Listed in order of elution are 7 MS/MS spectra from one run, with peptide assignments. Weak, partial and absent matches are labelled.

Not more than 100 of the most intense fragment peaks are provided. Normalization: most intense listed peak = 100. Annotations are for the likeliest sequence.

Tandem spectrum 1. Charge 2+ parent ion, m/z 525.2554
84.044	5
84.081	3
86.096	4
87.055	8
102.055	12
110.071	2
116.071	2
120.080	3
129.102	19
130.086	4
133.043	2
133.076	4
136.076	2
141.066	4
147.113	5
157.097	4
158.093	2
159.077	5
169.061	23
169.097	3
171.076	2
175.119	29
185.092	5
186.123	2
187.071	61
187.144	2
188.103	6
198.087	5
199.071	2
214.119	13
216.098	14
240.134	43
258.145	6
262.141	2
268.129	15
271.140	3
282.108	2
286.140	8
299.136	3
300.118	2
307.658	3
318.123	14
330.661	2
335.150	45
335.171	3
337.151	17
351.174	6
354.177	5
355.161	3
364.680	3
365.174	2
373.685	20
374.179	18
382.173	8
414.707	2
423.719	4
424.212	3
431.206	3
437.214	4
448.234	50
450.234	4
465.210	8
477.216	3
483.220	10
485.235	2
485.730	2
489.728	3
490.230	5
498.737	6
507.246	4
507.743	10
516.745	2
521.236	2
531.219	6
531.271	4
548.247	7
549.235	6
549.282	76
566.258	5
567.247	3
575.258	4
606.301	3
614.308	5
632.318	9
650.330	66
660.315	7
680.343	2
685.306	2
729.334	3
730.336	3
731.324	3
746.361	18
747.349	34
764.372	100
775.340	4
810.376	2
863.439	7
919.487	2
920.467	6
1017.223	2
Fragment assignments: y1 at 175.12 | y2 at 335.15 | y3 at 448.23 | y4 at 549.28 | y5 at 650.33 | y6 at 764.37 | y7 at 863.44 | y8 at 920.47 | b2 at 187.07 | b3 at 286.14 | y1-NH3 at 158.09 | y2-NH3 at 318.12 | y3-NH3 at 431.21 | y4-H2O at 531.27 | y5-H2O at 632.32 | y6-H2O at 746.36 | y6-NH3 at 747.35 | y6-H2O^2 at 373.69 | y6-NH3^2 at 374.18 | b2-H2O at 169.06 | b3-H2O at 268.13 | b4-H2O at 382.17 | b5-H2O at 483.22 | a1 at 102.06 | a2 at 159.08 | a3 at 258.15 | prec-NH3^2 at 516.75 | internal GV-CO at 129.10 | internal GV at 157.10 | internal VN-CO at 186.12 | internal NT-CO at 188.10 | internal NT-H2O at 198.09 | internal VN at 214.12 | internal NT at 216.10 | internal GVN at 271.14 | Imm-E-H2O at 84.04 | Imm-L/I at 86.10 | Imm-N at 87.06 | Imm-C(cam) at 133.04
Interpretation: EGVNTTIC[Carbamidomethyl]R (very high)
Monoisotopic mass: 1048.4971 Da
Precursor mass error: -0.9 ppm

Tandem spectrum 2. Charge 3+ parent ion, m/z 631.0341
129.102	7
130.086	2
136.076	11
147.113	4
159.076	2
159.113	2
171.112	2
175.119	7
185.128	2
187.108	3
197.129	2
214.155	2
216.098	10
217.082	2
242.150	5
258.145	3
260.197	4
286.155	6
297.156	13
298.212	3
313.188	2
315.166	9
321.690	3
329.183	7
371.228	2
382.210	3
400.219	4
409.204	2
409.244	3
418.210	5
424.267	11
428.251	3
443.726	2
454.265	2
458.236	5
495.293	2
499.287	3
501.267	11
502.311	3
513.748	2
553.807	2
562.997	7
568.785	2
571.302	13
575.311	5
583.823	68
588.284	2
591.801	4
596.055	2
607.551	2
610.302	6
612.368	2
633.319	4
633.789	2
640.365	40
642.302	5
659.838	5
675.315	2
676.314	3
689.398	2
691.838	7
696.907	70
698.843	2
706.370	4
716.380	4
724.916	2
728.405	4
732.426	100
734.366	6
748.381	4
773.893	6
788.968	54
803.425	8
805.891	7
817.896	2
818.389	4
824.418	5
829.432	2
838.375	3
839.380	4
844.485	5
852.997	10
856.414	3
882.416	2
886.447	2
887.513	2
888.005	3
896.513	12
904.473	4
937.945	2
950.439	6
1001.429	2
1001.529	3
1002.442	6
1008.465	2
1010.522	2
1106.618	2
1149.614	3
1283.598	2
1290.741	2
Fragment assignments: y1 at 175.12 | y4 at 502.31 | y6 at 728.41 | y10^2 at 583.82 | y11^2 at 640.37 | y12^2 at 696.91 | y13^2 at 732.43 | y14^2 at 788.97 | y15^2 at 853.00 | y16^2 at 896.51 | b2 at 187.11 | b3 at 315.17 | b4 at 428.25 | b5 at 499.29 | b6 at 612.37 | y10-NH3 at 1149.61 | y10-NH3^2 at 575.31 | y15-NH3^2 at 844.49 | y16-H2O^2 at 887.51 | y16-NH3^2 at 888.01 | b3-H2O at 297.16 | a2 at 159.11 | internal LA at 185.13 | internal QL-CO at 214.16 | internal SQ at 216.10 | internal QL at 242.15 | internal LAL at 298.21 | internal QLA at 313.19 | internal SQL at 329.18 | internal SQLA at 400.22
Interpretation: VSQLALLPQGRPEAAK[Carbamidomethyl]R (moderate)

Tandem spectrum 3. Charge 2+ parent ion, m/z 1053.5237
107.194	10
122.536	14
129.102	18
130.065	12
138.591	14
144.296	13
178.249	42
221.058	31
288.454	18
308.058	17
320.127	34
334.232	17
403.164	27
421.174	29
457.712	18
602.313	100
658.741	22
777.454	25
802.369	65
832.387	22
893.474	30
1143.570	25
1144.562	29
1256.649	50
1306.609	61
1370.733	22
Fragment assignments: y5 at 602.31 | y7 at 893.47 | y9 at 1143.57 | y10 at 1256.65 | b2 at 221.06 | b3 at 320.13 | b4 at 421.17 | y1-H2O at 129.10 | b4-H2O at 403.16 | b8-H2O at 832.39
Interpretation: M[Dioxidation]GVTQSTILSYYKPTQEK (low)

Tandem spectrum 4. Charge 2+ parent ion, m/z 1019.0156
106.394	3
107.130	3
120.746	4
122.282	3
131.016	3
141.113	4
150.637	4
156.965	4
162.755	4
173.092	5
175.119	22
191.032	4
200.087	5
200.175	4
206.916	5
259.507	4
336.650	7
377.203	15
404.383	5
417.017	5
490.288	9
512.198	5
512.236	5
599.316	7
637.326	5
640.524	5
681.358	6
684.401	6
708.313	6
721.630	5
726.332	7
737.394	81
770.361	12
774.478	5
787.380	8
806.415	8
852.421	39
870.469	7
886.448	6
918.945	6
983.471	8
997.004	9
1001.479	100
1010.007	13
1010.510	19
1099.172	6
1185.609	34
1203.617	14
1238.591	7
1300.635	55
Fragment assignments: y1 at 175.12 | y6 at 737.39 | y7 at 852.42 | y11 at 1238.59 | b5 at 599.32 | b8 at 870.47 | b11 at 1185.61 | b12 at 1300.64 | b6-NH3 at 681.36 | prec-H2O^2 at 1010.01 | prec-NH3^2 at 1010.51 | internal TA at 173.09
Interpretation: ALREEVTASIDN[Deamidated]SYNVVR (high)
Monoisotopic mass: 2036.0174 Da
Precursor mass error: -0.4 ppm

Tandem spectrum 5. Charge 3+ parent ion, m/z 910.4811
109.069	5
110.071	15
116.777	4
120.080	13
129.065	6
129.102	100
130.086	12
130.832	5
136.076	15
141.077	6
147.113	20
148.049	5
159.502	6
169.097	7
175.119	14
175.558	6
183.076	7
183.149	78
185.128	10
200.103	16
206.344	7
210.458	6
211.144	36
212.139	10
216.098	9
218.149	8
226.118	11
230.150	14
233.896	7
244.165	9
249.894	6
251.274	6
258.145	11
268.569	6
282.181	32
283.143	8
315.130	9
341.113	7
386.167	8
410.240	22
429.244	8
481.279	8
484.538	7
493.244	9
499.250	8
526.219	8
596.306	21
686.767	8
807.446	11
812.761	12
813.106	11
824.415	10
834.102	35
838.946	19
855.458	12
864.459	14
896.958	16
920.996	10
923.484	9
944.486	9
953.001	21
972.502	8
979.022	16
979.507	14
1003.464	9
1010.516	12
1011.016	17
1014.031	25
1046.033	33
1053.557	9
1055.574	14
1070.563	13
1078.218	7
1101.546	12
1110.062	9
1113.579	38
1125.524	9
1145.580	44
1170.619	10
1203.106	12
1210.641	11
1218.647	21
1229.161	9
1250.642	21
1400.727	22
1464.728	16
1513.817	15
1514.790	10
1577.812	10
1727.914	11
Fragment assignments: y1 at 147.11 | y4 at 493.24 | y13 at 1464.73 | y14 at 1577.81 | y15^2 at 838.95 | y17^2 at 953.00 | y18^2 at 1010.52 | y19^2 at 1046.03 | y20^2 at 1110.06 | y21^2 at 1145.58 | y23^2 at 1250.64 | y23^3 at 834.10 | b2 at 230.15 | b10 at 1053.56 | y1-H2O at 129.10 | y1-NH3 at 130.09 | y2-NH3 at 258.15 | y4-CH4SO at 429.24 | y8-CH4SO at 855.46 | y13-CH4SO at 1400.73 | y14-CH4SO at 1513.82 | y16-CH4SO at 1727.91 | y17-CH4SO^2 at 921.00 | y17-NH3^2 at 944.49 | y19-CH4SO^2 at 1014.03 | y20-NH3^2 at 1101.55 | y21-CH4SO^2 at 1113.58 | y23-CH4SO^2 at 1218.65 | b2-H2O at 212.14 | internal PIA at 282.18 | internal QAD at 315.13 | internal AQAD at 386.17 | internal PIAQ at 410.24 | internal PIAQA at 481.28 | internal PIAQAD at 596.31 | Imm-F at 120.08 | y18^2 13C at 1011.02
Interpretation: TKPIAQADIDVLGGQFRPVTEAM[Oxidation]QK (high)
Monoisotopic mass: 2728.4218 Da
Precursor mass error: -0.1 ppm

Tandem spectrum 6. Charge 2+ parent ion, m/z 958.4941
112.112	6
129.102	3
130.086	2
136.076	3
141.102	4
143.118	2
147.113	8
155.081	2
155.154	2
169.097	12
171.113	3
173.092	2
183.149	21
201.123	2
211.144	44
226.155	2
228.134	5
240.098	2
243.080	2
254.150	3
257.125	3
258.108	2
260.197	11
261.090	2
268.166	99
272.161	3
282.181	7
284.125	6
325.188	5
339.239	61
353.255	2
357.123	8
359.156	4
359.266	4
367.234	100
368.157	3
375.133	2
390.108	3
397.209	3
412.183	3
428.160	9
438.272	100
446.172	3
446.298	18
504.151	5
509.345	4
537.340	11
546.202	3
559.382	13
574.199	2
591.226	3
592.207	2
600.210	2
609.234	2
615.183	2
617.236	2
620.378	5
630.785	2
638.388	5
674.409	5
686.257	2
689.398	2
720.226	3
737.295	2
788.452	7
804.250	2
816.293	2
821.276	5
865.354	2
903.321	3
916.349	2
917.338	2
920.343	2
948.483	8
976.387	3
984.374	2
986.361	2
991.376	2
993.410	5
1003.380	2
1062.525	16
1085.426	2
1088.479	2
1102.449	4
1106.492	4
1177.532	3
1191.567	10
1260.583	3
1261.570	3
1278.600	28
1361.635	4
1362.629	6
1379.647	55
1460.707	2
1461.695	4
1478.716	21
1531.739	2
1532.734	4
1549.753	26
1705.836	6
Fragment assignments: y1 at 147.11 | y2 at 260.20 | y3 at 359.27 | y4 at 446.30 | y5 at 559.38 | y6 at 674.41 | y7 at 788.45 | y8 at 948.48 | y9 at 1062.53 | y10 at 1191.57 | y11 at 1278.60 | y12 at 1379.65 | y13 at 1478.72 | y14 at 1549.75 | y16 at 1705.84 | b2 at 211.14 | b3 at 268.17 | b4 at 367.23 | b5 at 438.27 | b6 at 537.34 | b7 at 638.39 | y1-H2O at 129.10 | y1-NH3 at 130.09 | y11-H2O at 1260.58 | y11-NH3 at 1261.57 | y12-H2O at 1361.64 | y12-NH3 at 1362.63 | y13-H2O at 1460.71 | y13-NH3 at 1461.70 | y14-H2O at 1531.74 | y14-NH3 at 1532.73 | b7-H2O at 620.38 | a1 at 112.11 | a2 at 183.15 | a4 at 339.24 | a6 at 509.35 | internal VA-CO at 143.12 | internal VA at 171.11 | internal VT at 201.12 | internal AGV at 228.13 | internal AVT-H2O at 254.15 | internal AVT at 272.16 | internal C[Carbamidomethyl]ND at 390.11 | internal NC[Carbamidomethyl]ND at 504.15
Interpretation: [Delta:H(2)C(2)]-IAGVAVTSENC[Carbamidomethyl]NDLSVIK (high)
Monoisotopic mass: 1914.9721 Da
Precursor mass error: +0.8 ppm

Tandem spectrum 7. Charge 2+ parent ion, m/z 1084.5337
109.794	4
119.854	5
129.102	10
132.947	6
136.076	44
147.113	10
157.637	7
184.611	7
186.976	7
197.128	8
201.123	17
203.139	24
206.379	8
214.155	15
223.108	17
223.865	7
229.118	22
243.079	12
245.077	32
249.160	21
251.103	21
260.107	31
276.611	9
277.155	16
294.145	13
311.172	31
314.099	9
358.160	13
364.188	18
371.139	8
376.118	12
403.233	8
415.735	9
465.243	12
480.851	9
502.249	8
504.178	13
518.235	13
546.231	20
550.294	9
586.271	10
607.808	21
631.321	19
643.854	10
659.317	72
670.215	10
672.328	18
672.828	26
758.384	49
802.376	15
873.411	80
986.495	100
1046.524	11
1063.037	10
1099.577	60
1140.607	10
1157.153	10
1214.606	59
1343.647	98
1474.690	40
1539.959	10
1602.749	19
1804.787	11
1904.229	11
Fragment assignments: y2 at 203.14 | b5 at 546.23 | b6 at 659.32 | b7 at 758.38 | b8 at 873.41 | b9 at 986.50 | b10 at 1099.58 | b10^2 at 550.29 | b11 at 1214.61 | b11^2 at 607.81 | b12 at 1343.65 | b12^2 at 672.33 | b13 at 1474.69 | b14 at 1602.75 | a3 at 294.15 | a5 at 518.24 | a6 at 631.32 | internal IS at 201.12 | internal SY-CO at 223.11 | internal DI at 229.12 | internal DE at 245.08 | internal YI-CO at 249.16 | internal SY at 251.10 | internal MQ at 260.11 | internal YI at 277.16 | internal LDE at 358.16 | internal ISY at 364.19 | internal DEM at 376.12 | internal HLVD at 465.24 | internal DEMQ at 504.18 | Imm-Y at 136.08 | b12^2 13C at 672.83
Interpretation: ASYSHLVDILDEMQISYIA (very high)
Monoisotopic mass: 2167.0507 Da
Precursor mass error: +1.0 ppm

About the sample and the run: The sample was taken from Prevotella intermedia ATCC 25611 = DSM 20706. Conditions of this sample: strain: ATCC 25611. The protein sample was treated with trypsin for digestion. Spectrometer: Orbitrap Fusion Lumos.